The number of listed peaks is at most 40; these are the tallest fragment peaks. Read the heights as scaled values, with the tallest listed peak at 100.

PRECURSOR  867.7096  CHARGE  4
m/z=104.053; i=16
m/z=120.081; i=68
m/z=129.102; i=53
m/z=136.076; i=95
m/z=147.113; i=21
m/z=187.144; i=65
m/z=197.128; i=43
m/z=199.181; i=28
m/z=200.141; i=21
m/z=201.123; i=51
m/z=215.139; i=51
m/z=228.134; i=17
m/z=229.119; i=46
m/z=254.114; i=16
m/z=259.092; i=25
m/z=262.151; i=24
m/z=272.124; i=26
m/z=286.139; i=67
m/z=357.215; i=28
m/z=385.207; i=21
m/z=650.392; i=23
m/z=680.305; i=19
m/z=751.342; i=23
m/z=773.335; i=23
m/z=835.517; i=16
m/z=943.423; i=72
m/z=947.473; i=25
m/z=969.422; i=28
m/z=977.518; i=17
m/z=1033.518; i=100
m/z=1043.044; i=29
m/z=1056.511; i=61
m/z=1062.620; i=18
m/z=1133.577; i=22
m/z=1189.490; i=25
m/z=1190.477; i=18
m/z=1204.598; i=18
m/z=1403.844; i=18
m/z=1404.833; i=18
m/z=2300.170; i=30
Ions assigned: imm Y (136.08); b10 (943.42); b3 (286.14); internal IT-28 (187.14); b11 (1056.51); y1-18 (129.10); internal IT (215.14); a2 (201.12); b2 (229.12); internal IT-18 (197.13); y19^2 (1043.04); a4 (357.22); internal DGV (272.12); y6 (650.39); b8 (773.34); b4 (385.21); y1 (147.11); internal LN-28 (200.14); y13 (1403.84); internal LN (228.13); y18^2 (977.52); imm M (104.05); y8 (835.52)
ID: IDGVSADDIGIITIMDNASYVEILNGKGPHVLK (high, 90%)
Modifications: none
Cleavages seen: 12 of 32
Source protein: ATP-dependent RNA helicase DbpA (dbpA, P42305)
Species: Bacillus subtilis
Residues whose order the peaks leave open: I1-D2, S5-D8, I9-G10, I12-I14, D16-Y20, V21-N25, G26-K27, G28-L32

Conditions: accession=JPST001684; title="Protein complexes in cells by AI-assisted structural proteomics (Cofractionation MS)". Source species: Bacillus subtilis subsp. subtilis str. 168. Experimental condition: strain: 168. The proteins were cleaved with trypsin. Instrument: Q Exactive.